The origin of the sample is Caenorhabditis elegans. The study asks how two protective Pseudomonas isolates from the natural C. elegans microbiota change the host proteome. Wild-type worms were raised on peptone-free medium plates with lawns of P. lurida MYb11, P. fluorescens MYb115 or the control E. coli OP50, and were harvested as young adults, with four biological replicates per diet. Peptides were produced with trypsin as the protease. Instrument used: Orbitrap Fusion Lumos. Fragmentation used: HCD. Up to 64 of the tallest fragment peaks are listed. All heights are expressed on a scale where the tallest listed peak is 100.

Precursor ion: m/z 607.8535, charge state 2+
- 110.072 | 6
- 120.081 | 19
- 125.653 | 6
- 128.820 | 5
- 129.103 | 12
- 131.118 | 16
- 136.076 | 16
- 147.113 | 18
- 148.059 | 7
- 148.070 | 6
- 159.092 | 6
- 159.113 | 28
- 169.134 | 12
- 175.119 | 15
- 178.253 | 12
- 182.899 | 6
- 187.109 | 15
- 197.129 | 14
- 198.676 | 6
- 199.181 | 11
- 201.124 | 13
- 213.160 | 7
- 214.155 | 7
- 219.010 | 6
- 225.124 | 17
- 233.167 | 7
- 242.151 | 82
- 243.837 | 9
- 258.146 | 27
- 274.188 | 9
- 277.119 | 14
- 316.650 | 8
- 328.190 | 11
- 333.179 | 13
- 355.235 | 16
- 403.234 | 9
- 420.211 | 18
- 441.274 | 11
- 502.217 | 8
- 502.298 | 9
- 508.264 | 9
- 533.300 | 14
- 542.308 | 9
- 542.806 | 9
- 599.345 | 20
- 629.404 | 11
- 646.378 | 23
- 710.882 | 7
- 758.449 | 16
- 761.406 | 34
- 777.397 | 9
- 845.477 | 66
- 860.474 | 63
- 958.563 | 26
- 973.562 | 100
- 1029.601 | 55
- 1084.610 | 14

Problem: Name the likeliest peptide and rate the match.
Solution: LQIVDILSGEK
ID confidence: confident, 99%
Other contenders: -

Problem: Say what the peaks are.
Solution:
129.10,y1-H2O
147.11,y1
201.12,int(LS)
213.16,int(IV)
214.16,a2
225.12,b2-NH3
242.15,b2
258.15,y2-H2O
328.19,int(IVD)
333.18,y3
355.24,b3
420.21,y4
441.27,int(IVDI)
533.30,y5
542.31,y10-H2O 2+
542.81,y10-NH3 2+
599.35,precursor-NH3 2+
646.38,y6
761.41,y7
860.47,y8
973.56,y9

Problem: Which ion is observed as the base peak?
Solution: Peak m/z 973.562 -> y9: the last 9 residues (IVDILSGEK), charge 1+.

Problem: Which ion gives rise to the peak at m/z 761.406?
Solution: The ion observed at m/z 761.406 is y7. It represents the last 7 residues (DILSGEK), charge 1+.

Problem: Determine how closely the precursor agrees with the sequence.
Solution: By calculation the m/z is 607.8532, which means an error of +0.5 ppm.